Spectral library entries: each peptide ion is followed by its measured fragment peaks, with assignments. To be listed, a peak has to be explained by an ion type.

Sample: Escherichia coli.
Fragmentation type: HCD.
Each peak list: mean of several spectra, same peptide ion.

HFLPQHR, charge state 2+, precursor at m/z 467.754
70.066 195 imm. P
84.045 60 imm. Q-NH3
86.097 162 imm. L/I
101.071 55 imm. Q
110.072 999 imm. H
112.087 41 imm. R-NH3
120.081 46 imm. F
175.119 233 y1
257.140 245 a2
285.135 277 b2
312.178 29 y2
380.208 191 b3-H2O
398.219 34 b3
520.264 42 y4-NH3
537.290 244 y4
650.374 235 y5
797.441 167 y6
Probability correct: 99%

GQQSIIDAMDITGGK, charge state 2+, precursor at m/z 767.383
129.102 284 y1-H2O
147.113 182 y1
169.061 343 b2-NH3
186.087 719 b2
201.123 106 int(SI)
257.129 114 int(QQ)
261.156 293 y3
297.119 194 b3-NH3
314.146 236 b3
362.203 615 y4
373.188 468 a4
383.166 259 b4-H2O
401.177 165 b4
433.139 118 int(DAMD)
475.287 266 y5
496.251 165 b5-H2O
590.315 241 y6
665.837 135 y13-H2O 2+
721.354 211 y7
792.392 375 y8
907.419 678 y9
1020.503 999 y10
1133.587 232 y11
1220.619 331 y12
Probability correct: 99%